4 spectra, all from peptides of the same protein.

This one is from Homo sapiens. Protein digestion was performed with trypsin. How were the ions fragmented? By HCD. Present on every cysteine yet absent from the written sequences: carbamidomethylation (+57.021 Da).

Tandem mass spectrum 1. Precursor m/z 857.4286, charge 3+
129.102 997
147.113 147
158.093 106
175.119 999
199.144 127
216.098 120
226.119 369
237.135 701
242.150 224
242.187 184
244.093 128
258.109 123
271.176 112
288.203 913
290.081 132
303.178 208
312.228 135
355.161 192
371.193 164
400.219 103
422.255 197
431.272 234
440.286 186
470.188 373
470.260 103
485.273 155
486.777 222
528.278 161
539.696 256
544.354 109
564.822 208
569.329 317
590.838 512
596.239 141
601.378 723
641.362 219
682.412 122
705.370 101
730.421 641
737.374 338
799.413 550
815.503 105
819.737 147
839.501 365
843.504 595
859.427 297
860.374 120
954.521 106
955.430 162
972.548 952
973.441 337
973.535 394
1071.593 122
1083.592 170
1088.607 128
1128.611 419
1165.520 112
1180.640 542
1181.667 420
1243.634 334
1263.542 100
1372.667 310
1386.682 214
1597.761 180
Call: IKNENTEGSPQEDGVELEGLKQR
Estimated confidence: almost certain, 99%
Peaks accounted for: 158.093 y1-17, 175.119 y1, 242.187 b2, 303.178 y2, 355.161 PQE internal, 422.255 y7(2+), 431.272 y3, 470.188 PQED internal, 485.273 b4, 486.777 y8(2+), 544.354 y4, 564.822 y10(2+), 601.378 y5, 730.421 y6, 799.413 y14(2+), 819.737 y22(3+), 843.504 y7, 972.548 y8

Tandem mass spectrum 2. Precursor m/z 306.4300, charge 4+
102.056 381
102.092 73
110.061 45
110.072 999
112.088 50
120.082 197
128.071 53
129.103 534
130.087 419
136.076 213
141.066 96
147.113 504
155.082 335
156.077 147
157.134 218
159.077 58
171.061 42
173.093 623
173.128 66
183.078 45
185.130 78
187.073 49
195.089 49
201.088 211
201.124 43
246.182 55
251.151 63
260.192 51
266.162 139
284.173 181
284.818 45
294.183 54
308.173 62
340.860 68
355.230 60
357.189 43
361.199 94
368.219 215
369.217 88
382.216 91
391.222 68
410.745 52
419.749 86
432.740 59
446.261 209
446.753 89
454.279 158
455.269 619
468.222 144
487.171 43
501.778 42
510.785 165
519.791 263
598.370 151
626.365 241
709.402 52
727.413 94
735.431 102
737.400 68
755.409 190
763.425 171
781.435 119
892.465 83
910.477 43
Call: LAEAERVGLHK
Estimated confidence: almost certain, 99%
Peaks accounted for: 102.056 Imm-E, 110.072 Imm-H, 112.088 Imm-R-17, 129.103 y1-18, 130.087 y1-17, 147.113 y1, 157.134 a2, 173.093 AE-28 internal, 183.078 AE-18 internal, 185.130 b2, 201.088 AE internal, 251.151 LH internal, 266.162 y2-18, 284.173 y2, 308.173 GLH internal, 355.230 y6(2+), 357.189 AER internal, 410.745 y7-18(2+), 419.749 y7(2+), 446.261 y8-18(2+), 446.753 y8-17(2+), 454.279 y4, 455.269 y8(2+), 510.785 y9-18(2+), 519.791 y9(2+)

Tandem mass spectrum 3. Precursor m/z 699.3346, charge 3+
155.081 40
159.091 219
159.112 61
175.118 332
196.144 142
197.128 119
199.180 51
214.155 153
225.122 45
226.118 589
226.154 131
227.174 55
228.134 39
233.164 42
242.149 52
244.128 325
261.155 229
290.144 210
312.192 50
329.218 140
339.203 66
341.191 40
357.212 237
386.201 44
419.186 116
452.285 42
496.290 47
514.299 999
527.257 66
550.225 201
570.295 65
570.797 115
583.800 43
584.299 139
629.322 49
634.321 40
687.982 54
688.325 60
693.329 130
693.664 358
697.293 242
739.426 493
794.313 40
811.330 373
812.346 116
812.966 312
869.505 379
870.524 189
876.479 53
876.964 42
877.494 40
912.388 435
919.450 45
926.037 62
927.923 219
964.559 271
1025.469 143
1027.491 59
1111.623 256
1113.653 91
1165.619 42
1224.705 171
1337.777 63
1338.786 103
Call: QIDDRKEWLTNFMEDR
Estimated confidence: almost certain, 99%
Peaks accounted for: 159.091 Imm-W, 175.118 y1, 214.155 a2, 225.122 b2-17, 242.149 b2, 290.144 y2, 419.186 y3, 527.257 b8-18(2+), 550.225 y4, 583.800 b9-18(2+), 634.321 b10-18(2+), 693.329 precursor-18(3+), 697.293 y5, 794.313 y6-17, 811.330 y6, 912.388 y7, 927.923 y14(2+), 1025.469 y8

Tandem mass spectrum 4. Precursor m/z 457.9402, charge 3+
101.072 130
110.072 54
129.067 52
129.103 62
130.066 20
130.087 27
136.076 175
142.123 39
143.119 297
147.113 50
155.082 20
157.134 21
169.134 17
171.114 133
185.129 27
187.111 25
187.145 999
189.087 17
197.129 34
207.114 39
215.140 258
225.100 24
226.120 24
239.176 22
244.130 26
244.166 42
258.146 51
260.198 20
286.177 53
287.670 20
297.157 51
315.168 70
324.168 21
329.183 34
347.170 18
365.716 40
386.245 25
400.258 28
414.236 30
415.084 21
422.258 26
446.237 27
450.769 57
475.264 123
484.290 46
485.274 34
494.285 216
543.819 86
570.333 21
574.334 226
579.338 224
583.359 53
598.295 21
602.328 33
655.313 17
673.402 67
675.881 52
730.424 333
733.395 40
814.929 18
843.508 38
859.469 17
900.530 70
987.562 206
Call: TLAVSGLGVVGRDK
Estimated confidence: almost certain, 99%
Peaks accounted for: 129.103 y1-18, 130.087 y1-17, 143.119 AV-28 internal, 147.113 y1, 157.134 LA-28 internal, 171.114 AV internal, 185.129 LA internal, 187.145 a2, 197.129 b2-18, 215.140 b2, 244.130 y2-18, 258.146 AVS internal, 286.177 b3, 287.670 y5(2+), 315.168 AVSG internal, 365.716 y7(2+), 422.258 y8(2+), 450.769 y9(2+), 475.264 y4, 494.285 y10(2+), 543.819 y11(2+), 570.333 y12-18(2+), 574.334 y5, 579.338 y12(2+), 673.402 y6, 730.424 y7, 843.508 y8, 900.530 y9, 987.562 y10

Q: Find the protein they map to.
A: DNA topoisomerase 2-alpha (TOP2A, P11388).